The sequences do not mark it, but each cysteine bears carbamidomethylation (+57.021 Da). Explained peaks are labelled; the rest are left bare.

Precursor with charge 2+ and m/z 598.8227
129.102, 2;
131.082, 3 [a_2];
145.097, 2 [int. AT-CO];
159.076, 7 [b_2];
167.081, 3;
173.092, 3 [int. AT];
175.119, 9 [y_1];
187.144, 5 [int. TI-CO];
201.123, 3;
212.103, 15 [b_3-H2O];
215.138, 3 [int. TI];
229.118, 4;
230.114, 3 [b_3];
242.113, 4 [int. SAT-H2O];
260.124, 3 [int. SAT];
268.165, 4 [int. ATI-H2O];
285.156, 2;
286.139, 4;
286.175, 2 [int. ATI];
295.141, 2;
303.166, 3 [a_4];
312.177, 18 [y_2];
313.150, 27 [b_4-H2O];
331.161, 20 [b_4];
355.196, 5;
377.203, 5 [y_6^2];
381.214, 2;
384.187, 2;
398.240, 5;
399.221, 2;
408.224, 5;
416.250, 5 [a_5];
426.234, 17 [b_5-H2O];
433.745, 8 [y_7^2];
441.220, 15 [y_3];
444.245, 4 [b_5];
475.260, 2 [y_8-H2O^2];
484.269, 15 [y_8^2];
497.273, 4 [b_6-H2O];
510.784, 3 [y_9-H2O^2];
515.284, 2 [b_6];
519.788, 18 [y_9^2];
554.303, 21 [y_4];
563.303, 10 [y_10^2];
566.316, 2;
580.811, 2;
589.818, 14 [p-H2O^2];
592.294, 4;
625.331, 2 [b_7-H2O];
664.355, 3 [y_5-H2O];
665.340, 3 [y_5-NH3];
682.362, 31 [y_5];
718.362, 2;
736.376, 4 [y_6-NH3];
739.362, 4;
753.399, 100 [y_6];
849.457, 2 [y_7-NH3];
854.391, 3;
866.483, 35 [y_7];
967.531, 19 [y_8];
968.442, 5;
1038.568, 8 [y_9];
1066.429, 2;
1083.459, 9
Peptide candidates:
1. ASATIAQIEHR | almost certain
Modifications: none; Bond coverage: 10 of 10; Order not shown by the fragments: none

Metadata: Experimental condition: run type: standard; material: synthetic tryptic peptide pool. Spectra were recorded on Orbitrap Fusion ETD using HCD fragmentation. The peptides are synthetic standards.